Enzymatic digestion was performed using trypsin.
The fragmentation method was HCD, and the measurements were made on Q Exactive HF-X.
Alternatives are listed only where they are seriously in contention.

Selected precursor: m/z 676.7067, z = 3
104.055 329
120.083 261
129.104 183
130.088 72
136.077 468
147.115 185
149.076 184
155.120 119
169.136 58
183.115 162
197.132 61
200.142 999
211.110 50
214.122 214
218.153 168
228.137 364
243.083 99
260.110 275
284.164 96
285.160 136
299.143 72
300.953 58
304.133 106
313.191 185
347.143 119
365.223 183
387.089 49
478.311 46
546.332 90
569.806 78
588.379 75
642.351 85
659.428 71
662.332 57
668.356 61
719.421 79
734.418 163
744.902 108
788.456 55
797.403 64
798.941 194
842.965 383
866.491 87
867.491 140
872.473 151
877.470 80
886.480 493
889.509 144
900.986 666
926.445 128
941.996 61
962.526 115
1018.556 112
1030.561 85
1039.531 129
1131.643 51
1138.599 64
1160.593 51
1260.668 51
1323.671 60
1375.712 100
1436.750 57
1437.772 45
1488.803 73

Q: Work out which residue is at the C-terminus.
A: The residue is lysine (K).

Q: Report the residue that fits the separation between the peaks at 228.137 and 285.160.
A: Delta = 57.023; match: glycine (G) (residue mass 57.021).

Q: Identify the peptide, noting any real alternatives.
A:
#1 NLGFEIARPNGAFYIFAK 0.99

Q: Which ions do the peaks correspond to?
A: 120.083 is imm. F, 129.104 is y1-H2O+, 130.088 is y1-NH3+, 136.077 is imm. Y, 147.115 is y1+, 183.115 is y3++, 200.142 is a2+, 211.110 is b2-NH3+, 218.153 is y2+, 228.137 is b2+, 285.160 is b3+, 365.223 is y3+, 478.311 is y4+, 642.351 is y11++, 734.418 is y13++, 798.941 is y14++, 872.473 is y15++, 900.986 is y16++
Another precursor seems to contribute: MQSPVLDELETEIGDKVK (3+, m/z 677.69): 260.110 is b2+, 347.143 is b3+, 546.332 is y5+, 788.456 is y7+, 889.509 is y8+, 1018.556 is y9+, 1131.643 is y10+, 1375.712 is y12+, 1488.803 is y13+